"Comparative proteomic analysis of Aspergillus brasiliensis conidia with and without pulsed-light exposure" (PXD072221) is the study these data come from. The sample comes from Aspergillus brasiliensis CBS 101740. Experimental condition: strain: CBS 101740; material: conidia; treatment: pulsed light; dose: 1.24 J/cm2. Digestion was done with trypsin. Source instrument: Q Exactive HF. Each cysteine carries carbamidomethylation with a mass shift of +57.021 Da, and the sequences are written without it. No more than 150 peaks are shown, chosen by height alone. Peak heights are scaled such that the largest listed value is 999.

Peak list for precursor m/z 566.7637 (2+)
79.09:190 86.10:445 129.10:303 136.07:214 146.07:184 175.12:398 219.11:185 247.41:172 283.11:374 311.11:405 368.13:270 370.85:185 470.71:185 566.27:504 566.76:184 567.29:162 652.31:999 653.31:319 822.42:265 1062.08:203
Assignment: M[Oxidation]YGIPENHR
Reliability: 99%
Mods: oxidation on M1; Monoisotopic mass: 1131.5131 Da; Precursor error: -0.2 ppm; Intensity explained: 58%; Bond coverage: 4 of 8; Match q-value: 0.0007; From protein: Major facilitator superfamily (MFS) profile domain-containing protein (ASPBRDRAFT_129121, A0A1L9UFK8); Protein's organism: Aspergillus brasiliensis; Neutral mass: 1131.513 Da; Order not fixed by the main ion series: M1-Y2, P5-H8
Matched peaks: y1 (175.12), y5 (652.31), y7 (822.42), b2 (311.11), b3 (368.13), a2 (283.11), prec++ (566.76), imm(L/I) (86.10), imm(Y) (136.07)